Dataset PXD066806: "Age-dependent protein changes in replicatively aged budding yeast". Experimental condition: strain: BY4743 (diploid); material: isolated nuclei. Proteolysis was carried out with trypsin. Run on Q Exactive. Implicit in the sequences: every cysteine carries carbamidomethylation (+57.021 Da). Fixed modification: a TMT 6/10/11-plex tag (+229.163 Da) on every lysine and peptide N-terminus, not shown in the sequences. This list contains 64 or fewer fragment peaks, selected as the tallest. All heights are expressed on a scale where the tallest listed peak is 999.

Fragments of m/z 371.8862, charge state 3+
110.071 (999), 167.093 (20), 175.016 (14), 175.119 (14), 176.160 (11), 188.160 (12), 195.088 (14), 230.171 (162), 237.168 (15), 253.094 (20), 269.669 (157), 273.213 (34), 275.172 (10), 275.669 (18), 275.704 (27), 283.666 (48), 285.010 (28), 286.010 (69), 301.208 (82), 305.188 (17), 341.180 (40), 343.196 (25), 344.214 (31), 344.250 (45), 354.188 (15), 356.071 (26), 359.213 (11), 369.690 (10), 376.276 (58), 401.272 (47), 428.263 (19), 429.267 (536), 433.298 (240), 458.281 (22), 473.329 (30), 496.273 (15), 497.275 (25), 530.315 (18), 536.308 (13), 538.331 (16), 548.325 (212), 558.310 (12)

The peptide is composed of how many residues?
7 residues in total.

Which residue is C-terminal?
K = lysine.

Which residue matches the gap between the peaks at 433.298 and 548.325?
It works out to 115.027, which fits aspartate (D) (residue mass 115.027).

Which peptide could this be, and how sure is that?
  AAGHDGK (99%)

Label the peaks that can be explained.
110.07 is imm. H | 167.09 is internal-GH-CO | 195.09 is internal-GH | 230.17 is tag ion | 253.09 is internal-HD | 273.21 is a(1) | 283.67 is b(4)^2+ | 301.21 is b(1) | 341.18 is b(5)^2+ | 343.20 is y(4)^2+ | 344.25 is a(2) | 369.69 is b(6)^2+ | 376.28 is y(1) | 401.27 is a(3) | 429.27 is b(3) | 433.30 is y(2) | 530.32 is y(3)-H2O | 548.33 is y(3)

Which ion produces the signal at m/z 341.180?
m/z 341.180: b(5)^2+, the first 5 residues (AAGHD), charge 2+.

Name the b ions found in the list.
b1, b3, b4, b5 and b6.

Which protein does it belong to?
Enolase 1 (ENO1, P00924), residues 235 to 241; number of other genes with the same peptide: 1.